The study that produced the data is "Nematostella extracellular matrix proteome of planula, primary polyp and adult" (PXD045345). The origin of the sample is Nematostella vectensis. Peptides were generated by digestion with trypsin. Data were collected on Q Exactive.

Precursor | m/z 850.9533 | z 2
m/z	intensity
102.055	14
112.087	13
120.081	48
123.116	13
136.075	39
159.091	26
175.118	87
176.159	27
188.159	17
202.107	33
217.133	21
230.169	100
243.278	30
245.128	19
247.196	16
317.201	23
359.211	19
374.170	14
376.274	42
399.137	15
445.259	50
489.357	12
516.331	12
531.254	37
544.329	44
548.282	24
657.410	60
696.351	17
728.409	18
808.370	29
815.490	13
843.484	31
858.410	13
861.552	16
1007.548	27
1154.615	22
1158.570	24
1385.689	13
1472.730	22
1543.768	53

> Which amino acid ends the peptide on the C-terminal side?
Arginine, symbol R.

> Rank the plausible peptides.
[+229.1629]-SQVLWYFPFER
Match probability: 0.99
Other contenders: none

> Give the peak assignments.
mz,ion
102.055,imm. E
112.087,imm. R-NH3
120.081,imm. F
136.075,imm. Y
159.091,imm. W
175.118,y1
217.133,internal FP-CO
230.169,intact tag
245.128,internal FP
317.201,b1
374.170,internal PFE
445.259,b2
516.331,a3
531.254,y4-NH3
544.329,b3
548.282,y4
657.410,b4
815.490,a5
843.484,b5
858.410,y6

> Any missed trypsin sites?
None were missed.

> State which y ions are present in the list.
y1, y4 and y6.

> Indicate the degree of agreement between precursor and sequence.
m/z calculated: 850.9535. Resulting error: -0.3 ppm.